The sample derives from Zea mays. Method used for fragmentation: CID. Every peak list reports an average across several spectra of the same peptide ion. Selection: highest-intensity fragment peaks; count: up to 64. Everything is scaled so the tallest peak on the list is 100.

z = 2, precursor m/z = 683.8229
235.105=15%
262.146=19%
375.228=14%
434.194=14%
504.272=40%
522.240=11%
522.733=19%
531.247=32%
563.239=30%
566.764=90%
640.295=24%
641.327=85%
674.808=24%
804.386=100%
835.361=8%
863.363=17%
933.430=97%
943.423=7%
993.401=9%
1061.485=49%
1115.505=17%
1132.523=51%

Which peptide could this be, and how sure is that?
SFAQEYHEISR
Match confidence: near certain, 99%

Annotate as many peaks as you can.
b2 at 235.11 | y2 at 262.15 | y3 at 375.23 | b4 at 434.19 | y4 at 504.27 | y8-18^2 at 522.24 | y8-17^2 at 522.73 | y8^2 at 531.25 | b5 at 563.24 | y9^2 at 566.76 | y10^2 at 640.30 | y5 at 641.33 | precursor-18^2 at 674.81 | y6 at 804.39 | a7 at 835.36 | b7 at 863.36 | y7 at 933.43 | y8 at 1061.49 | y9-17 at 1115.51 | y9 at 1132.52

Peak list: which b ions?
b2, b4, b5 and b7.

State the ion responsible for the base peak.
Ion y6 is the peak at m/z 804.386: the last 6 residues (YHEISR), charge 1+.